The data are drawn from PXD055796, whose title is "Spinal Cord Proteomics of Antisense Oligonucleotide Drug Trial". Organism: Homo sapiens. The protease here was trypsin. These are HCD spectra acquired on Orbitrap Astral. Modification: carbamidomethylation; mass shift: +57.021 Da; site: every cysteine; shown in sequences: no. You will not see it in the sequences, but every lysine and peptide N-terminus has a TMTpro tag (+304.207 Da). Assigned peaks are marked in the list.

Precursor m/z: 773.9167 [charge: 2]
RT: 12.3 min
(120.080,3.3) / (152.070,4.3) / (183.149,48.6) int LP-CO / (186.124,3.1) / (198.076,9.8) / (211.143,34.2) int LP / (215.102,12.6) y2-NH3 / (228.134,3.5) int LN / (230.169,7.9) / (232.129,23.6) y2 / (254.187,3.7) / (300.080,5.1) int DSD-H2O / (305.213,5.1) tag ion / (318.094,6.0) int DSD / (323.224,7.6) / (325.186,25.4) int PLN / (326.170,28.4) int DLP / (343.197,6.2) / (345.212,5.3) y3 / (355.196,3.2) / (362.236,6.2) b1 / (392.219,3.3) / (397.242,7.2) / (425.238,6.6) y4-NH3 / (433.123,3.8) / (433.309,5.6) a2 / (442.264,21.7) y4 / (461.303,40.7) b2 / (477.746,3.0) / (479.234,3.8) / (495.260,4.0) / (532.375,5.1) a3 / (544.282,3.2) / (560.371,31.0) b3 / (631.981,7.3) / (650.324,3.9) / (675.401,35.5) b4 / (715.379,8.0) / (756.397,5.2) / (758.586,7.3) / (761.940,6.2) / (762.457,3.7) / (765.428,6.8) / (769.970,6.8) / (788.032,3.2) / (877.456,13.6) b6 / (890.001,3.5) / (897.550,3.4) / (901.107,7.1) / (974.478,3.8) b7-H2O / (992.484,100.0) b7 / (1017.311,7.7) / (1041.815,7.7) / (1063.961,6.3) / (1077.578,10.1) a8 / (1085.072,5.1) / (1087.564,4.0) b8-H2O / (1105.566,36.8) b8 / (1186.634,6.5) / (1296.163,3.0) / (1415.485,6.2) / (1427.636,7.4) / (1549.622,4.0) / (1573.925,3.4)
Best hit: GVVDSDDLPLNV
ID confidence: 99%
Modifications: only the fixed ones
Molecular formula: C61[13C]7H112N14[15N]2O24
Bonds covered: 9 of 11
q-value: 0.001
Specificity: one end was not made by the enzyme